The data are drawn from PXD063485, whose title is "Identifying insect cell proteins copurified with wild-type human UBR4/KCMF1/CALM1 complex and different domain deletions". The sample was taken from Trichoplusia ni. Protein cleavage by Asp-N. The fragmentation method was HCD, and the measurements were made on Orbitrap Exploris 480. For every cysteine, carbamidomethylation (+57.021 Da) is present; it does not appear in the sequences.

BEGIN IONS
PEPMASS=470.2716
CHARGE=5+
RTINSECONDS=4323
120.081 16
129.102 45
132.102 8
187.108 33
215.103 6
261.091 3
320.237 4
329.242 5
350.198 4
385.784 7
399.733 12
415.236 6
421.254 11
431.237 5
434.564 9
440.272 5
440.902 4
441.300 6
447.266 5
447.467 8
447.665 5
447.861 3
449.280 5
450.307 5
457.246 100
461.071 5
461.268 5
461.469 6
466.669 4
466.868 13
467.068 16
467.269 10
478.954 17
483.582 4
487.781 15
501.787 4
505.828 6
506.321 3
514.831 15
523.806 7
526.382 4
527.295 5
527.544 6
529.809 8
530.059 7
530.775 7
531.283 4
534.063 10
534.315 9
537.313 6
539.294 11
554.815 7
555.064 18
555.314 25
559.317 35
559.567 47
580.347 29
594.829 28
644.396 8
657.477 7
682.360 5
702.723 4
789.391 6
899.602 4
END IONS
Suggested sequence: DVLARRSDFKMEEIKRLKL
Probability: 99%
Modifications: none
Formula: C103H179N31O29S
Bond coverage: 11 of 18
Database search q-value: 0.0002
Protein: Conserved oligomeric Golgi complex subunit 4-like (LOC113501476, A0A7E5WCI8)
Taxon: Trichoplusia ni
Measured neutral mass: 2346.322 Da
Matched peaks: immonium F at 120.081 | y1 at 132.102 | a2 at 187.108 | b2 at 215.103 | int ME at 261.091 | y5^2 at 329.242 | y6^2 at 385.784 | b7^2 at 399.733 | y7-18^2 at 441.300 | y18^5 at 447.266 | y18^5 iso1 at 447.467 | y18^5 iso2 at 447.665 | y18^5 iso3 at 447.861 | y7^2 at 450.307 | b8^2 at 457.246 | parent-18^5 at 466.669 | parent-17^5 at 466.868 | parent-17^5 iso1 at 467.068 | parent-17^5 iso2 at 467.269 | y11^3 at 478.954 | b12^3 at 483.582 | y8^2 at 514.831 | int KRLK at 526.382 | b5-18 at 537.313 | y9^2 at 580.347 | b10^2 at 594.829 | y10^2 at 644.396 | y5 at 657.477 | b13^2 at 789.391 | y7 at 899.602